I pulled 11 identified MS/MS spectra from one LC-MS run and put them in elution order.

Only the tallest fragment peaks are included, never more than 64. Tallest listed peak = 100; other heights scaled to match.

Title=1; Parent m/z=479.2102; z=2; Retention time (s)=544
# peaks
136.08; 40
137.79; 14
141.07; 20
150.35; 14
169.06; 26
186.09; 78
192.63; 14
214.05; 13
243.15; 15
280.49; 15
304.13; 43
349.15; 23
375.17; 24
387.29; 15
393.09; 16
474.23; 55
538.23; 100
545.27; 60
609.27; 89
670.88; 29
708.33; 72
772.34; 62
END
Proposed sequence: ANYASM[+15.9949]ER
Confidence: high
Next best: -
Error: +3.8 ppm
Share of listed intensity explained: 72%
Peak identities: 136.08: imm(Y), 169.06: b2-NH3+, 186.09: b2+, 349.15: b3+, 474.23: y4-CH4SO+, 538.23: y4+, 545.27: y5-CH4SO+, 609.27: y5+, 708.33: y6-CH4SO+, 772.34: y6+

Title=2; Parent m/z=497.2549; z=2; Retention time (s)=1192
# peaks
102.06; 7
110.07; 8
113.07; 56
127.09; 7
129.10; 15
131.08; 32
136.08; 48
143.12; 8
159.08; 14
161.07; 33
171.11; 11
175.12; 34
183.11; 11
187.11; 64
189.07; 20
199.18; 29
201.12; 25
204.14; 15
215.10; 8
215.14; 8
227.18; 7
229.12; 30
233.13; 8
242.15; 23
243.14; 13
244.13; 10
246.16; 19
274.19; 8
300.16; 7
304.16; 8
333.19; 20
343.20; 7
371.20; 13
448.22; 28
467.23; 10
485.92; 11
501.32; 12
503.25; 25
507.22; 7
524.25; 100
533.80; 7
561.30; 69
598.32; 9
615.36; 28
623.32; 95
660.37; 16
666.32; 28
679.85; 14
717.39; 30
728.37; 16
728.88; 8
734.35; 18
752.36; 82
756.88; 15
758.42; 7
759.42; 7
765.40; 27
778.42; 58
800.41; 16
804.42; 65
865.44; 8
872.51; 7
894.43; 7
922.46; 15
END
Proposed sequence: AGLEVGYER
Confidence: very high
Next best: -
Error: +2.6 ppm
Share of listed intensity explained: 33%
Peak identities: 102.06: imm(E), 136.08: imm(Y), 175.12: y1+, 242.15: b3+, 300.16: internal-GLE, 304.16: y2+, 343.20: a4+, 371.20: b4+, 467.23: y3+, 507.22: y4-NH3+, 524.25: y4+, 623.32: y5+, 734.35: y6-H2O+, 752.36: y6+, 865.44: y7+, 922.46: y8+

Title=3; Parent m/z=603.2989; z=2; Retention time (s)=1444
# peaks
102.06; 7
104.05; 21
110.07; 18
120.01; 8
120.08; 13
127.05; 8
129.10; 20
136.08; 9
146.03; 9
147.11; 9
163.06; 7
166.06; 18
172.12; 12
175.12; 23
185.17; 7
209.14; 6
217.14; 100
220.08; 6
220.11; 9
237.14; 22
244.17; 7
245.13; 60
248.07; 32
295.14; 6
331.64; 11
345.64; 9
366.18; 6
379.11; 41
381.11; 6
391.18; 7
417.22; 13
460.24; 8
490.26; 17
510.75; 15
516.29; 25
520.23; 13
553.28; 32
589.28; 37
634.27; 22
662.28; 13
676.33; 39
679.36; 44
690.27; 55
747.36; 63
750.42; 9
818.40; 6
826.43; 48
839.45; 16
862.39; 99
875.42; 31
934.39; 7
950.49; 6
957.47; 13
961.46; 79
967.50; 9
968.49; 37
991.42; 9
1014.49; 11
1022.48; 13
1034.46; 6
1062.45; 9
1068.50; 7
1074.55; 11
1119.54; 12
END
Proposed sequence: MLVDAGESLDR
Confidence: very high
Next best: -
Error: +6.2 ppm
Share of listed intensity explained: 38%
Peak identities: 102.06: imm(E), 104.05: imm(M), 175.12: y1+, 217.14: a2+, 245.13: b2+, 490.26: y4+, 676.33: y6+, 747.36: y7+, 862.39: y8+, 961.46: y9+, 1074.55: y10+

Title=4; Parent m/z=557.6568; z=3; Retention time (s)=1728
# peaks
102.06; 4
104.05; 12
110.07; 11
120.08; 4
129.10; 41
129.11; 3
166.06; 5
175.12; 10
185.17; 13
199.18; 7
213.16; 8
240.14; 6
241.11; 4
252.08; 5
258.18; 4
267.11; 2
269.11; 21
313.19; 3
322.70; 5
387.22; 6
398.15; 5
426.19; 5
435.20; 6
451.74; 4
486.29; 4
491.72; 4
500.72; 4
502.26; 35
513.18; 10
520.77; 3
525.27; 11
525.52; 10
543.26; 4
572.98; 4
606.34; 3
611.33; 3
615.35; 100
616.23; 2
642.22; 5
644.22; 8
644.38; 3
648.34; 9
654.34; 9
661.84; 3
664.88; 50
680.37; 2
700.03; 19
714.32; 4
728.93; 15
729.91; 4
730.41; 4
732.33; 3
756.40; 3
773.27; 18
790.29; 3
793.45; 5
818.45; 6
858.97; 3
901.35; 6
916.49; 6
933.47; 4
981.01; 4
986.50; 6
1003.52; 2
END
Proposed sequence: VIVAINKDPEANIFK
Confidence: high
Next best: -
Error: +4.9 ppm
Share of listed intensity explained: 15%
Peak identities: 102.06: imm(E), 120.08: imm(F), 129.10: y1-H2O+, 185.17: a2+, 213.16: b2+, 680.37: y12++, 729.91: y13++, 730.41: y13++ 13C, 818.45: y7+, 933.47: y8+

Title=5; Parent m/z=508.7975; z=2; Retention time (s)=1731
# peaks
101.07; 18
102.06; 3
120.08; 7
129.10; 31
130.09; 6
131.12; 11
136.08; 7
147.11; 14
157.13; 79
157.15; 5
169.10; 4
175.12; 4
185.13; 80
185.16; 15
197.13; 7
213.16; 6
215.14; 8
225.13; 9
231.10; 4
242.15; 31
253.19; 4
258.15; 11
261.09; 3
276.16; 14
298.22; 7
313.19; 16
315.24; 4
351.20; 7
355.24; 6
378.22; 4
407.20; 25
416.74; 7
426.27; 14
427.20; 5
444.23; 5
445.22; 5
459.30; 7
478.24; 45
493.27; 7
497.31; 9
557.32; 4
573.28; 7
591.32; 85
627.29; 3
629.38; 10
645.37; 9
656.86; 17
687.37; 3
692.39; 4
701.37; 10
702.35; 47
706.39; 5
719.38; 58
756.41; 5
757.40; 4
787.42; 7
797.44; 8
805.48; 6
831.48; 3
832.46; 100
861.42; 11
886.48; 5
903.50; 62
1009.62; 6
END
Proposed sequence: LALQLAMEK
Confidence: very high
Next best: -
Error: +6.7 ppm
Share of listed intensity explained: 76%
Peak identities: 101.07: imm(Q), 102.06: imm(E), 129.10: y1-H2O+, 130.09: y1-NH3+, 147.11: y1+, 157.13: a2+, 185.13: b2+, 242.15: internal-LQ, 258.15: y2-H2O+, 261.09: internal-ME, 276.16: y2+, 298.22: b3+, 313.19: internal-ALQ, 355.24: internal-LQL, 407.20: y3+, 416.74: y7++, 426.27: b4+, 444.23: internal-QLAM, 445.22: internal-LAME, 478.24: y4+, 591.32: y5+, 701.37: y6-H2O+, 702.35: y6-NH3+, 719.38: y6+, 832.46: y7+, 886.48: y8-NH3+, 903.50: y8+

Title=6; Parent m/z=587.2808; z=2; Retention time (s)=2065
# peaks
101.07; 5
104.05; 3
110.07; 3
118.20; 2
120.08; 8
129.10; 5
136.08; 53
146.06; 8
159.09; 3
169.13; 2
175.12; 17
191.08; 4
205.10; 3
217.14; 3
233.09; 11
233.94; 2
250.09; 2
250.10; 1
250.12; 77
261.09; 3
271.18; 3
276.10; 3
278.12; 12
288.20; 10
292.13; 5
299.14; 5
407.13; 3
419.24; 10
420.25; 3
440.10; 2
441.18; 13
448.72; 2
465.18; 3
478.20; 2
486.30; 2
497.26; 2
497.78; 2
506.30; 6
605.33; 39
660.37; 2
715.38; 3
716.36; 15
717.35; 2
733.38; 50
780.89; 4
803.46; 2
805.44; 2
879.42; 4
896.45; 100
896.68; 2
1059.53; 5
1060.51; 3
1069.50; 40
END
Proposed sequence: NYYQWMLR
Confidence: very high
Next best: -
Error: +2.9 ppm
Share of listed intensity explained: 74%
Peak identities: 101.07: imm(Q), 104.05: imm(M), 136.08: imm(Y), 159.09: imm(W), 175.12: y1+, 250.12: a2+, 261.09: b2-NH3+, 271.18: y2-NH3+, 278.12: b2+, 288.20: y2+, 292.13: internal-YQ, 419.24: y3+, 441.18: b3+, 448.72: y6++, 605.33: y4+, 716.36: y5-NH3+, 733.38: y5+, 879.42: y6-NH3+, 896.45: y6+

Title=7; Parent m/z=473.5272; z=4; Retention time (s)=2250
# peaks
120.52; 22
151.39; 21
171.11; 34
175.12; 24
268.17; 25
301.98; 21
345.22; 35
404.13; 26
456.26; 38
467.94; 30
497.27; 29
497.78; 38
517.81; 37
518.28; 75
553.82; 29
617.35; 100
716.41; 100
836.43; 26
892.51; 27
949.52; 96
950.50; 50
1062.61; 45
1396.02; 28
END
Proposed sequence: IGSALIHADALLVVSHFK
Confidence: high
Next best: -
Error: +3.7 ppm
Share of listed intensity explained: 47%
Peak identities: 171.11: b2+, 518.28: y4+, 617.35: y5+, 716.41: y6+, 949.52: b10+, 1062.61: b11+

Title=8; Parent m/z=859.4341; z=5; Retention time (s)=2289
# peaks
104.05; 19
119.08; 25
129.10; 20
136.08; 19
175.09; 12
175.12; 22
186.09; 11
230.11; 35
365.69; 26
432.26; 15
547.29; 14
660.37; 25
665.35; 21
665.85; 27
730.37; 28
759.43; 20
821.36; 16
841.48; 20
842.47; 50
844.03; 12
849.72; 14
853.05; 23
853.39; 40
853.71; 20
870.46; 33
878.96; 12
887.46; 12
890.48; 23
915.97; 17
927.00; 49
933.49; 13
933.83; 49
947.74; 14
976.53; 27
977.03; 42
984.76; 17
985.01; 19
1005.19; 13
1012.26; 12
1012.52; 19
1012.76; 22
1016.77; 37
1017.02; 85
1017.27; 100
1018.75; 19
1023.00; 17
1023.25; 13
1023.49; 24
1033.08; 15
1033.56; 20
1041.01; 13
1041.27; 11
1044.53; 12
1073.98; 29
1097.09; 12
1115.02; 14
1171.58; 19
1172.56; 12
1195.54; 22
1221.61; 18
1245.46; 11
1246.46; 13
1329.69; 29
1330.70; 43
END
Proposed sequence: TQEEFFHTFNTLYEANKQIVISSDRPPKEIPTLEDR
Confidence: high
Next best: -
Error: -1.1 ppm
Share of listed intensity explained: 24%
Peak identities: 136.08: imm(Y), 175.12: y1+, 230.11: b2+, 365.69: y6++, 730.37: y6+, 821.36: b13-NH3++, 870.46: y15++, 927.00: y16++, 933.49: y24+++, 976.53: y17++, 977.03: y17++ 13C, 1033.08: y18++, 1097.09: y19++, 1115.02: b18++, 1171.58: b19++

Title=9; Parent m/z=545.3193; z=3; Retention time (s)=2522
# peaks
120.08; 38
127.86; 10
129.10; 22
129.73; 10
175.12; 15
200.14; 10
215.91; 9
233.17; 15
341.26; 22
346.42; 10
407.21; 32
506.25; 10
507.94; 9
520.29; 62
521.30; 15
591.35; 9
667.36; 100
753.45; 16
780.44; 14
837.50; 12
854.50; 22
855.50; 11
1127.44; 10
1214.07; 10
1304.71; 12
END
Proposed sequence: KLVPSIDTLFLMTR
Confidence: very high
Next best: -
Error: +5.4 ppm
Share of listed intensity explained: 63%
Peak identities: 120.08: imm(F), 175.12: y1+, 341.26: b3+, 407.21: y3+, 520.29: y4+, 667.36: y5+, 753.45: b7+, 780.44: y6+, 854.50: b8+

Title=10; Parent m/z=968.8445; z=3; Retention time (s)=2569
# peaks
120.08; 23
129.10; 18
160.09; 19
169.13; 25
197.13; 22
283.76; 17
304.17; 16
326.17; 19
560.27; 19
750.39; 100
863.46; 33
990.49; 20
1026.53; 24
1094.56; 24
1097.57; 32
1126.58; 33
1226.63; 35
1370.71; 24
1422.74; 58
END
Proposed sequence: GEAPEKVVETSIELPVEAYIPDTYVR
Confidence: high
Next best: -
Error: +10.8 ppm
Share of listed intensity explained: 62%
Peak identities: 169.13: internal-PV-CO, 197.13: internal-PV, 326.17: internal-PVE, 750.39: y6+, 863.46: y7+, 1026.53: y8+, 1097.57: y9+, 1226.63: y10+, 1422.74: y12+

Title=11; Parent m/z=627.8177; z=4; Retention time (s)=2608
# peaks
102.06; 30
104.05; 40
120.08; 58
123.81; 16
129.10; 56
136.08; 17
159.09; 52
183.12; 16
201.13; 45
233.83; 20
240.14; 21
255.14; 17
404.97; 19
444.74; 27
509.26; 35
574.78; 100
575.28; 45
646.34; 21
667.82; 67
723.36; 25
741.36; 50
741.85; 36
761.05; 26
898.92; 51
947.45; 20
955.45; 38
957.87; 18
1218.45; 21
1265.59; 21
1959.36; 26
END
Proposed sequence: EVIEKIWEFWMEEGKNRER
Confidence: high
Next best: -
Error: +6.0 ppm
Share of listed intensity explained: 57%
Peak identities: 102.06: a1+, 104.05: imm(M), 120.08: imm(F), 159.09: imm(W), 201.13: a2+, 444.74: y7++, 509.26: y8++, 574.78: y9++, 667.82: y10++, 741.36: y11++, 898.92: y13++, 955.45: y14++

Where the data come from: This sample is of Desulfofundulus sp. TPOSR origin. Recorded for this sample: strain: TPOSR (DSM 110707); genome: GCF_011393055.1; material: cells; treatment: lactate (20 mM) as electron donor; time: mid-exponential phase. Cleaved with trypsin. MS/MS on Orbitrap Exploris 480, fragmentation by HCD.